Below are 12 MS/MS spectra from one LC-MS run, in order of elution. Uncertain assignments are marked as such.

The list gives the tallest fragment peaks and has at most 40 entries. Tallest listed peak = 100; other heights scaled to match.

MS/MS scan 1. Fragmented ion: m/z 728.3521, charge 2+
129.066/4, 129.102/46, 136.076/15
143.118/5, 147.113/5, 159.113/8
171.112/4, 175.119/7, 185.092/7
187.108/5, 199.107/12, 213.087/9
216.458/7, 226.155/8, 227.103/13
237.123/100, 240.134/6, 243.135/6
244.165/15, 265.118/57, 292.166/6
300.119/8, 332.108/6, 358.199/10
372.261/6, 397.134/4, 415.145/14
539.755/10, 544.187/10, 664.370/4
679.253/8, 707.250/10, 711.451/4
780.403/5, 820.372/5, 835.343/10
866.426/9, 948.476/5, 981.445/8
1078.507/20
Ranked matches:
1. TYLPDSDEYKPK, very strong, 99%
Intensity explained: 75% | Bonds covered: 8 of 11 | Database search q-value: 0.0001 | Source protein: Sulfate adenylyltransferase (MET3, A0A177E1R8)
Peaks accounted for: 129.102 = y1-H2O; 136.076 = imm(Y); 147.113 = y1; 185.092 = PD-CO internal; 213.087 = PD internal; 226.155 = y2-H2O; 237.123 = a2; 244.165 = y2; 265.118 = b2; 292.166 = YK internal; 300.119 = PDS internal; 332.108 = SDE internal; 372.261 = y3; 415.145 = PDSD internal; 539.755 = y9++; 544.187 = PDSDE internal; 664.370 = y5; 707.250 = PDSDEY internal; 866.426 = y7; 981.445 = y8; 1078.507 = y9

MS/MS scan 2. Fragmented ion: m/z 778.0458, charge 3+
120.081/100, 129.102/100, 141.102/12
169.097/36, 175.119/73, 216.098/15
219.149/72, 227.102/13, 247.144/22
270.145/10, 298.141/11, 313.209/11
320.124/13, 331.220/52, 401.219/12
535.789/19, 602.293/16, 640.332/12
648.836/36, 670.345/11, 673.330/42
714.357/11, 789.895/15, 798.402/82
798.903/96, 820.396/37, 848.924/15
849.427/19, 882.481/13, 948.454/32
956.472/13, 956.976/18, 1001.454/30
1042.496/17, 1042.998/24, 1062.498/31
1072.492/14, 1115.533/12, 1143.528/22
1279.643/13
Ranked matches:
1. VFGDNTTPAMPEAPKQEADRR selected as M+2, strong, 90%
Intensity explained: 68% | Bonds covered: 9 of 20 | Source protein: Conidiation-specific expression protein (AA0117_g7277, A0A177DET5)
Peaks accounted for: 120.081 = imm(F); 141.102 = PA-CO internal; 169.097 = PA internal; 175.119 = y1; 216.098 = NT internal; 219.149 = a2; 227.102 = PE internal; 247.144 = b2; 270.145 = TPA internal; 298.141 = PEA internal; 313.209 = y2-H2O; 320.124 = FGD internal; 331.220 = y2; 535.789 = y9++; 648.836 = y11++; 714.357 = y12++; 789.895 = y14-NH3++; 798.402 = y14++; 798.903 = y14++ 13C; 848.924 = y15++; 849.427 = y15++ 13C; 956.472 = y17++; 956.976 = y17++ 13C; 1042.496 = y19++; 1042.998 = y19++ 13C; 1279.643 = y11-NH3

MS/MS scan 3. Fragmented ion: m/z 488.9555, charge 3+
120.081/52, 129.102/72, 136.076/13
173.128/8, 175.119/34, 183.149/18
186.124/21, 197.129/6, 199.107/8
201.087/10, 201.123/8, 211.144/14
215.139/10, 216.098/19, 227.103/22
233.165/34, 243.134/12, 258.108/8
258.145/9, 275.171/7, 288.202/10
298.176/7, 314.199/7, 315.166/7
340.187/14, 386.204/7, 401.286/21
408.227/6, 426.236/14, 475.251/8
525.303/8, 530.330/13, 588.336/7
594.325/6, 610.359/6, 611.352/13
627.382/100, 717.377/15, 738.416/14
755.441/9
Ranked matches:
1. GKPLSQVQPEILR, very strong, 99%
Intensity explained: 45% | Bonds covered: 8 of 12 | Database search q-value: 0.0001 | Source protein: Ribosomal protein S9 (AA0117_g1466, A0A177E1C8)
Peaks accounted for: 175.119 = y1; 186.124 = b2; 288.202 = y2; 298.176 = PLS internal; 314.199 = y5++; 315.166 = SQV internal; 340.187 = PEI internal; 401.286 = y3; 426.236 = PLSQ internal; 525.303 = PLSQV internal; 530.330 = y4; 594.325 = b6-NH3; 610.359 = y5-NH3; 611.352 = b6; 627.382 = y5; 738.416 = y6-NH3; 755.441 = y6

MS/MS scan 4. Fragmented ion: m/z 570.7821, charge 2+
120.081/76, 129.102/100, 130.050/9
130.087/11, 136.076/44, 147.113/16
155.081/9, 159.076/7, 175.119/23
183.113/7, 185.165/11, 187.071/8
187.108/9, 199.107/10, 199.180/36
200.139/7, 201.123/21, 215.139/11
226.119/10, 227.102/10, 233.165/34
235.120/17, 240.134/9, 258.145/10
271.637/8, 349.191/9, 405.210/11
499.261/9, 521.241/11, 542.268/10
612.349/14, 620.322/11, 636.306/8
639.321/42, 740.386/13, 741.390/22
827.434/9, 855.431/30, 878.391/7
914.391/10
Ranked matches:
1. LIYDSAEAMK, moderate, 75%
2. something else, very weak, 25%
Peaks accounted for: 129.102 = y1-H2O; 130.087 = y1-NH3; 136.076 = imm(Y); 147.113 = y1; 199.180 = a2; 349.191 = y3; 636.306 = y6; 914.391 = y8

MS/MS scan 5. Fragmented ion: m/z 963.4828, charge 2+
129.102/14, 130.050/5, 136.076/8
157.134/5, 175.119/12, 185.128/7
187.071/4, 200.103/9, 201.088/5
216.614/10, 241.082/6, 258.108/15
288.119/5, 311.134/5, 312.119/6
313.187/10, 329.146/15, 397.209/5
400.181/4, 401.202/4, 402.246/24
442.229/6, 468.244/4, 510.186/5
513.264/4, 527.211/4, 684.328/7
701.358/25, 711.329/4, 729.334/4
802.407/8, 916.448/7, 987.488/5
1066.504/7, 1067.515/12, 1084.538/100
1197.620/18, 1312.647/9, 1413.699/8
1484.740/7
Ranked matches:
1. LAQEATDLPANTPSDVQR, very strong, 99%
Intensity explained: 82% | Bonds covered: 13 of 17 | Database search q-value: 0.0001 | Source protein: Phosphoglycerate mutase-like protein (AA0117_g7219, A0A177DWC6)
Peaks accounted for: 157.134 = a2; 175.119 = y1; 185.128 = b2; 200.103 = AQ internal; 201.088 = EA internal; 258.108 = QE internal; 288.119 = ATD internal; 311.134 = AQE-H2O internal; 313.187 = b3; 329.146 = AQE internal; 397.209 = DLPA internal; 400.181 = AQEA internal; 401.202 = ATDL internal; 402.246 = y3; 442.229 = b4; 513.264 = b5; 684.328 = y6-NH3; 701.358 = y6; 711.329 = b7-H2O; 802.407 = y7; 916.448 = y8; 987.488 = y9; 1067.515 = y10-NH3; 1084.538 = y10; 1197.620 = y11; 1312.647 = y12; 1413.699 = y13; 1484.740 = y14

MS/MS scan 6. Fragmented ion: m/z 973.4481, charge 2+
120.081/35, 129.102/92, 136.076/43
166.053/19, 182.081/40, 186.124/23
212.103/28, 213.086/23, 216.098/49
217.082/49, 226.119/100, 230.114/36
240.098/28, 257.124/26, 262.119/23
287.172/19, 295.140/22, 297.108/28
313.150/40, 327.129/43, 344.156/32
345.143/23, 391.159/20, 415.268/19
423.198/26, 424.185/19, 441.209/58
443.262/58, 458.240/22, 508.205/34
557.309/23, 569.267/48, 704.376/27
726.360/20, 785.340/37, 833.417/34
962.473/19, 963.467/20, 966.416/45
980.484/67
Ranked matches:
1. TGKGVNFEFPQSQQTDY, very strong, 99%
Intensity explained: 58% | Bonds covered: 8 of 16 | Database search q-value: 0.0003 | Source protein: 40S ribosomal protein S7 (AA0117_g4813, A0A177DCQ1)
Peaks accounted for: 120.081 = imm(F); 136.076 = imm(Y); 182.081 = y1; 287.172 = b3; 295.140 = PQS-H2O internal; 297.108 = y2; 313.150 = PQS internal; 327.129 = QTD-H2O internal; 344.156 = QSQ internal; 345.143 = QTD internal; 391.159 = NFE internal; 415.268 = a5; 424.185 = FEF internal; 441.209 = PQSQ internal; 443.262 = b5; 508.205 = y4-H2O; 557.309 = b6; 569.267 = PQSQQ internal; 704.376 = b7; 833.417 = b8; 962.473 = b9-H2O; 963.467 = b9-H2O 13C; 966.416 = y8; 980.484 = b9

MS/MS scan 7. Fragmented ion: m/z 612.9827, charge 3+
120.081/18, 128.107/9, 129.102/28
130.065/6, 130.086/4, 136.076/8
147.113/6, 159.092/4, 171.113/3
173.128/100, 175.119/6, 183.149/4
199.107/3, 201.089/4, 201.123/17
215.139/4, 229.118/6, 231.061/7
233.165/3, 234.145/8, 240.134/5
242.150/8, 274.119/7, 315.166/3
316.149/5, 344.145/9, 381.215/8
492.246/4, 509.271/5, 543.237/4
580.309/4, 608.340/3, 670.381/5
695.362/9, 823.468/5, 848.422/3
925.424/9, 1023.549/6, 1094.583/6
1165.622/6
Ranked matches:
1. SIDDLQAAAEKSVQFSK, very strong, 99%
Intensity explained: 74% | Bonds covered: 11 of 16 | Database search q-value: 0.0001
Peaks accounted for: 120.081 = imm(F); 129.102 = y1-H2O; 130.086 = y1-NH3; 147.113 = y1; 173.128 = a2; 201.089 = AE internal; 201.123 = b2; 229.118 = ID internal; 231.061 = DD internal; 234.145 = y2; 242.150 = LQ internal; 315.166 = SVQ internal; 316.149 = b3; 344.145 = IDD internal; 381.215 = y3; 492.246 = y4-NH3; 509.271 = y4; 608.340 = y5; 823.468 = y7; 1023.549 = y9; 1094.583 = y10; 1165.622 = y11

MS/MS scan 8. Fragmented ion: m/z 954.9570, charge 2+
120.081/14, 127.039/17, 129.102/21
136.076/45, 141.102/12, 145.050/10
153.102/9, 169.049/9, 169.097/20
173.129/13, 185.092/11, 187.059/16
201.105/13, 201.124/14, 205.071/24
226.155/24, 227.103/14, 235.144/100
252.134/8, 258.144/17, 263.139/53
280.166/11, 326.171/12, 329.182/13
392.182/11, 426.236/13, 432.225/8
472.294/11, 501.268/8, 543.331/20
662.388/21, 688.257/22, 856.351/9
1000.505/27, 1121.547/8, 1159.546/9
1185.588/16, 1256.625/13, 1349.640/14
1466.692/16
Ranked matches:
1. YVEPAPMGSGEEPKFVAT, strong, 85%
2. something else, very weak, 15%
Intensity explained: 43% | Bonds covered: 5 of 17 | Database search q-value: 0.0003 | Source protein: Inorganic phosphate transport PHO88 (AA0117_g7655, A0A177DQW8)
Peaks accounted for: 120.081 = imm(F); 136.076 = imm(Y); 235.144 = a2; 263.139 = b2; 326.171 = VEP internal; 392.182 = b3; 472.294 = PKFV internal; 543.331 = PKFVA internal; 662.388 = y6; 1121.547 = y11; 1349.640 = y13

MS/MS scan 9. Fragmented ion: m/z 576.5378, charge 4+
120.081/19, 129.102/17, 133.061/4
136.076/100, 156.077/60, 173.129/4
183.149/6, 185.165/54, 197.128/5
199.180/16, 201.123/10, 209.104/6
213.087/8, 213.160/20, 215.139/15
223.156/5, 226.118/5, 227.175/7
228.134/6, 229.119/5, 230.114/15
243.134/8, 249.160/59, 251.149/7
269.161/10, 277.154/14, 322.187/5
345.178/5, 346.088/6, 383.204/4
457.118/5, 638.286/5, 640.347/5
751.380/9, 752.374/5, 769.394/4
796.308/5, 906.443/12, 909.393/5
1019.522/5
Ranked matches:
1. VLYLEDDDIAHIHEGSLNIH, strong, 90%
Intensity explained: 75% | Bonds covered: 7 of 19 | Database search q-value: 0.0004
Peaks accounted for: 136.076 = imm(Y); 156.077 = y1; 173.129 = SL-CO internal; 185.165 = a2; 201.123 = SL internal; 209.104 = AH internal; 213.160 = b2; 215.139 = LE-CO internal; 228.134 = LN internal; 229.119 = DI internal; 243.134 = LE internal; 249.160 = LY-CO internal; 251.149 = y2-H2O; 269.161 = y2; 277.154 = LY internal; 322.187 = IAH internal; 346.088 = DDD internal; 383.204 = y3; 640.347 = y6; 751.380 = y7-H2O; 906.443 = y8; 1019.522 = y9

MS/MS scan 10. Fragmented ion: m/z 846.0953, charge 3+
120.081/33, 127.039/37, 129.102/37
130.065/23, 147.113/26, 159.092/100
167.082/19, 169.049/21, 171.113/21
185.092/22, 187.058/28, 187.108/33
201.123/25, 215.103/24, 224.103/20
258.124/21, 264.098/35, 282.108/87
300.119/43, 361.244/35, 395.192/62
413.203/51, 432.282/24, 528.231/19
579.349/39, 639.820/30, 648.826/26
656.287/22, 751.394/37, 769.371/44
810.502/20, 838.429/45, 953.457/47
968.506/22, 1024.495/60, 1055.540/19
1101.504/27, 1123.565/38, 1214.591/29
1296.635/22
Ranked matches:
1. [Formyl]-PSSLDQLKASGTTVVADSGDFATIK, strong, 85%
2. something else, very weak, 15%
Intensity explained: 66% | Bonds covered: 16 of 24 | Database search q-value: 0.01 | Source protein: Transaldolase (AA0117_g5183, A0A177DIQ1)
Peaks accounted for: 120.081 = imm(F); 129.102 = y1-H2O; 147.113 = y1; 171.113 = VA internal; 185.092 = a2; 201.123 = SL internal; 282.108 = b3-H2O; 300.119 = b3; 361.244 = y3; 395.192 = b4-H2O; 413.203 = b4; 432.282 = y4; 528.231 = b5; 579.349 = y5; 648.826 = b13-H2O++; 656.287 = b6; 751.394 = y7; 769.371 = b7; 838.429 = y8; 953.457 = y9; 968.506 = b9; 1024.495 = y10; 1055.540 = b10; 1123.565 = y11; 1296.635 = b13-H2O

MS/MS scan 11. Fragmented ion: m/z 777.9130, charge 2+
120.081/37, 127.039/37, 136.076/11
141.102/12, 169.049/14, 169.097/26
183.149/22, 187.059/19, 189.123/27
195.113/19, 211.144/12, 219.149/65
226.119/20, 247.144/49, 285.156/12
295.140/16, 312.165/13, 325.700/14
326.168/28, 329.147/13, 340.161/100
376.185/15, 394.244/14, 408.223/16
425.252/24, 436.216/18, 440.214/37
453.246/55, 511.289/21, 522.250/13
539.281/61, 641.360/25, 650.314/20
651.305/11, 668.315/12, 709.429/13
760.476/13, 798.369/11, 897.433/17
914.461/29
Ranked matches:
1. FVEPIDNVPAGNILG, moderate, 80%
2. something else, very weak, 20%
Peaks accounted for: 120.081 = imm(F); 189.123 = y2; 219.149 = a2; 226.119 = PAG internal; 247.144 = b2; 285.156 = GNI internal; 326.168 = VEP internal; 329.147 = DNV internal; 340.161 = PAGN internal; 376.185 = b3; 440.214 = PIDN internal; 453.246 = PAGNI internal; 539.281 = PIDNV internal; 641.360 = y7; 798.369 = b7-NH3; 897.433 = b8-NH3; 914.461 = b8

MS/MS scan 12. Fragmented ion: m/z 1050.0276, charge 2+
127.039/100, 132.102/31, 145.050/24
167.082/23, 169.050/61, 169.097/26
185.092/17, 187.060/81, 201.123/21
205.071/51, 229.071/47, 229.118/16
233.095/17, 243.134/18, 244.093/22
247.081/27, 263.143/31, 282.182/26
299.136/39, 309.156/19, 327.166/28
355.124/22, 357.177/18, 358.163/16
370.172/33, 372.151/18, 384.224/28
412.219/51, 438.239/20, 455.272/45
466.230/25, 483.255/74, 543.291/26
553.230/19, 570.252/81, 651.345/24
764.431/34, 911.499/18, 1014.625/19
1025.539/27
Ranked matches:
1. APSNLPAIFNPTQQDIEML, very strong, 99%
Intensity explained: 49% | Bonds covered: 9 of 18 | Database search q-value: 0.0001 | Source protein: Small ribosomal subunit protein uS2 (RPS0, A0A177E320)
Peaks accounted for: 132.102 = y1; 169.097 = b2; 263.143 = y2; 282.182 = LPA internal; 299.136 = PSN internal; 309.156 = PTQ-H2O internal; 327.166 = PTQ internal; 357.177 = QDI internal; 358.163 = DIE internal; 370.172 = b4; 372.151 = QQD internal; 412.219 = PSNL internal; 466.230 = b5-NH3; 483.255 = b5; 543.291 = PAIFN internal; 570.252 = PTQQD internal; 651.345 = b7; 764.431 = b8; 911.499 = b9; 1025.539 = b10

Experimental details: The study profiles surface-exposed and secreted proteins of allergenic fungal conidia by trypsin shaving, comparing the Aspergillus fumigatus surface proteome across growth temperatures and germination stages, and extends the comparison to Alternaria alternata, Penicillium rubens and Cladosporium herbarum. Digestion protease: trypsin. The data come from Q Exactive.